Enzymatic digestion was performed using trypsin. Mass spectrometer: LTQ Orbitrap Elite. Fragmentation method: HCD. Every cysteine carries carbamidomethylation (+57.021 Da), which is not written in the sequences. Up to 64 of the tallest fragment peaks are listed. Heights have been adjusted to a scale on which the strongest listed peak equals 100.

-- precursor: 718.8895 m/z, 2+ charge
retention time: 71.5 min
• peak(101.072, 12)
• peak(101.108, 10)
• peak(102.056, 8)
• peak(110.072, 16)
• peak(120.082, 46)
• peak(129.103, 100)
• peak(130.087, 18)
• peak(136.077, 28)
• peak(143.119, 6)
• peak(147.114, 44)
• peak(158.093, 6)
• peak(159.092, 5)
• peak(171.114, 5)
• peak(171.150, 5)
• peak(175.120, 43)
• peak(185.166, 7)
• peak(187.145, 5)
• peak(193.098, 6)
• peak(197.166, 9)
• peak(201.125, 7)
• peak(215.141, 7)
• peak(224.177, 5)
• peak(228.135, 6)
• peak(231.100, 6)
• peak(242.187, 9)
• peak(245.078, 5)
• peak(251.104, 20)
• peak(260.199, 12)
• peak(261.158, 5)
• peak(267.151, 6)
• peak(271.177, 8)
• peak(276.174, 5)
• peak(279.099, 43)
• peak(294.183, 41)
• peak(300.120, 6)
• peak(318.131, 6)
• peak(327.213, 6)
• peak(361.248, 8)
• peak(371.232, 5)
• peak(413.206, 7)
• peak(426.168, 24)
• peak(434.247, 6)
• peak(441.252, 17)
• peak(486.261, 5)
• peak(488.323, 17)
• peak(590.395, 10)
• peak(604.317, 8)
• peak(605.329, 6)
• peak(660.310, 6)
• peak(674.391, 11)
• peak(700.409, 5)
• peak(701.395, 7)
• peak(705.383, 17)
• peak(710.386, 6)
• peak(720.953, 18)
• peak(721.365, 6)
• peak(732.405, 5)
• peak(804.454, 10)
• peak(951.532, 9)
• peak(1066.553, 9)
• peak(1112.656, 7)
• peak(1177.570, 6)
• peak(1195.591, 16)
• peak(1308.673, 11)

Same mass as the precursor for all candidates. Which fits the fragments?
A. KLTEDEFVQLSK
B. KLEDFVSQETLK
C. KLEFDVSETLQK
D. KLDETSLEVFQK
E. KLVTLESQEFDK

It is B, KLEDFVSQETLK. Matches among the b and y ions: 4 for A, 14 for B, 9 for C, 6 for D and 4 for E.

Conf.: 99%
Fragment assignments: 101.072 is imm Q | 101.108 is a1+ | 102.056 is imm E | 120.082 is imm F | 129.103 is y1-H2O+ | 130.087 is y1-NH3+ | 147.114 is y1+ | 224.177 is b2-H2O+ | 242.187 is b2+ | 260.199 is y2+ | 361.248 is y3+ | 371.232 is b3+ | 486.261 is b4+ | 705.383 is y6+ | 710.386 is parent-NH3++ | 732.405 is b6+ | 804.454 is y7+ | 951.532 is y8+ | 1066.553 is y9+ | 1177.570 is b10+ | 1195.591 is y10+ | 1308.673 is y11+